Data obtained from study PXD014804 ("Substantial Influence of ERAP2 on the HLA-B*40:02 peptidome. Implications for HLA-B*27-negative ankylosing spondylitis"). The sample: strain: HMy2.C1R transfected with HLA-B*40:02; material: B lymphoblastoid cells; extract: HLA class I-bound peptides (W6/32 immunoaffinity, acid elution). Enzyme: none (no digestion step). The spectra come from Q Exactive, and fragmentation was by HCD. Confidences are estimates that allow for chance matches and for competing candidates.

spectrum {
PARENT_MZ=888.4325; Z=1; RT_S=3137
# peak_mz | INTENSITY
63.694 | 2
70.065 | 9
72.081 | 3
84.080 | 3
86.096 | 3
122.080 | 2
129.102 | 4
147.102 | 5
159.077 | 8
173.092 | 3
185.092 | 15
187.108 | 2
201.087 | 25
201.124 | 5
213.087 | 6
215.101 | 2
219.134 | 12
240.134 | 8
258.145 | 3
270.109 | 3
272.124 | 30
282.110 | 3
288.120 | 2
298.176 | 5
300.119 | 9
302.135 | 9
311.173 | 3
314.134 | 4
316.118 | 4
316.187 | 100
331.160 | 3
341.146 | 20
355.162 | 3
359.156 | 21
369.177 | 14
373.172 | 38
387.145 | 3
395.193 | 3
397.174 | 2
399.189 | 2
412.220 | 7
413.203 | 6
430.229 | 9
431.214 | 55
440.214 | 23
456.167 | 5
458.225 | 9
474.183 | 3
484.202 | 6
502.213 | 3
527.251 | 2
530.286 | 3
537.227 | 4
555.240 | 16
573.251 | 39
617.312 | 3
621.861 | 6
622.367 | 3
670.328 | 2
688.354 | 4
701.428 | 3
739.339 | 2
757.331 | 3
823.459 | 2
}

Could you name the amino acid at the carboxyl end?
Leucine or isoleucine [L/I].

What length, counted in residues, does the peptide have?
A total of 9 residues.

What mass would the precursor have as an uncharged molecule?
By the relation M = (m/z − 1.00728) × 1, M is 887.425 Da.

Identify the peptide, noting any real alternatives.
AEASVDPSL
Estimated probability: 99%
Not ruled out: none close

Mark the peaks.
70.065 is P immonium, 72.081 is V immonium, 86.096 is L/I immonium, 159.077 is internal-AS, 173.092 is a2, 185.092 is internal-PS, 187.108 is internal-SV, 201.087 is b2, 201.124 is y2-H2O, 213.087 is internal-DP, 215.101 is internal-VD, 219.134 is y2, 240.134 is internal-ASV-H2O, 258.145 is internal-ASV, 270.109 is internal-EAS-H2O, 272.124 is b3, 282.110 is internal-DPS-H2O, 288.120 is internal-EAS, 298.176 is y3-H2O, 300.119 is internal-DPS, 302.135 is internal-SVD, 316.187 is y3, 331.160 is a4, 341.146 is b4-H2O, 359.156 is b4, 373.172 is internal-ASVD, 399.189 is internal-SVDP, 413.203 is y4-H2O, 430.229 is a5, 431.214 is y4, 440.214 is b5-H2O, 458.225 is b5, 530.286 is y5, 555.240 is b6-H2O, 573.251 is b6, 617.312 is y6, 688.354 is y7, 757.331 is b8

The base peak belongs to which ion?
m/z 316.187, ion y3, the last 3 residues (PSL), charge 1+.

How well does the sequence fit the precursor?
That is an error of +1.8 ppm, since the calculated m/z is 888.4309.

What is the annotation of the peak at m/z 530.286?
Peak at m/z 530.286, assigned y5: the last 5 residues (VDPSL), charge 1+.

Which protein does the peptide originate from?
Something about silencing protein 10 (UTP3, Q9NQZ2), residues 119 to 127.